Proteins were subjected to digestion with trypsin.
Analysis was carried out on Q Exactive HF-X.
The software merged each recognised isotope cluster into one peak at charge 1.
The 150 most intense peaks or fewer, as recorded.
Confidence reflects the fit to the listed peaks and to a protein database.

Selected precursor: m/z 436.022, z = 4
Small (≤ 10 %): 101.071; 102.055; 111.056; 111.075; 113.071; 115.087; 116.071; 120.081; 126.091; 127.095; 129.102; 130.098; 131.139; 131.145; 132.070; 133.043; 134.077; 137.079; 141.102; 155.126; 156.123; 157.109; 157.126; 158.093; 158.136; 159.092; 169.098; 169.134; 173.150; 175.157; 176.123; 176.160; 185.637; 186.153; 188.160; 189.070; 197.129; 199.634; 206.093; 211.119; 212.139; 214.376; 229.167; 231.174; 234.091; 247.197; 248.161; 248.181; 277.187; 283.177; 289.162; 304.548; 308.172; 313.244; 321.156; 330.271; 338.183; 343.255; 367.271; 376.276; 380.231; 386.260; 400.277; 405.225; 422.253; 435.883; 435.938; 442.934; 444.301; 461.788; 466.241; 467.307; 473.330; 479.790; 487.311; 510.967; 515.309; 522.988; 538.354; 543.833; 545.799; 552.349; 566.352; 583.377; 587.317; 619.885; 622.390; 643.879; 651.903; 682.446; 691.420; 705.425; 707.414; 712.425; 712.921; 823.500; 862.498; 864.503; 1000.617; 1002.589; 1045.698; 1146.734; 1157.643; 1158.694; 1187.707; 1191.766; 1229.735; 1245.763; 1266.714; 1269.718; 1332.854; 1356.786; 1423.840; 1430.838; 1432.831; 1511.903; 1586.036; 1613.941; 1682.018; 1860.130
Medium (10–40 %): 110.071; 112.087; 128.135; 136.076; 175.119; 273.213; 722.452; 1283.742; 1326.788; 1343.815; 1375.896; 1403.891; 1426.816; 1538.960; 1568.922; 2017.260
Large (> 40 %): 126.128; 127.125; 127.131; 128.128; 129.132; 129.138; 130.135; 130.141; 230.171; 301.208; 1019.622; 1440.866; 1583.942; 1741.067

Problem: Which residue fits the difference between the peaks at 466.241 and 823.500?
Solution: The residue mass of lysine (K) with a TMT 6/10/11-plex tag is 357.258, which matches the gap of 357.259.

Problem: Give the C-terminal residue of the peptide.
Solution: Arginine, R.

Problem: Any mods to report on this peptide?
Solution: Yes: a TMT 6/10/11-plex tag on the N-terminus and a TMT 6/10/11-plex tag on K8.

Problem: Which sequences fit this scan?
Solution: (+229.16)-APPARPVK(+229.16)GAYR (prob. 99%)

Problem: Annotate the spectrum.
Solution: 1741.07 (parent); 230.17 (whole tag); 129.13 (tag reporter); 128.13 (tag reporter); 1019.62 (y7); 127.13 (tag reporter); 127.13 (tag reporter); 130.14 (tag reporter); 1440.87 (y11); 126.13 (tag reporter); 301.21 (b1); 130.14 (tag reporter); 129.14 (tag reporter); 128.14 (tag reporter); 175.12 (y1); 1375.90 (a10); 1326.79 (y10-NH3); 722.45 (b5); 1343.82 (y10); 136.08 (Y immonium); 1403.89 (b10); 273.21 (a1); 112.09 (R-NH3 immonium); 1423.84 (y11-NH3); 823.50 (y5); 231.17 (whole tag+i); 1229.74 (y9-NH3); 461.79 (y6^2); 1158.69 (y8-NH3); 566.35 (b4); 158.09 (y1-NH3); 466.24 (y4); 1002.59 (y7-NH3); 131.14 (tag reporter); 538.35 (a4); 712.43 (y11-NH3^2); 705.43 (b5-NH3); 1332.85 (b9); 422.25 (internal-PPAR); 321.16 (y2-NH3); 712.92 (y11-NH3^2+i); 131.15 (tag reporter); 522.99 (b11^3); 157.11 (y1-H2O); 338.18 (y2); 176.12 (y1+i); 682.45 (internal-PVK(+229.16)GA); 137.08 (Y immonium+i)

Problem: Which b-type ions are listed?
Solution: b1, b4, b5, b9, b10 and b11.

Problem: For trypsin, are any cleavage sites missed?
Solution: Yes: after K8 (1 in all).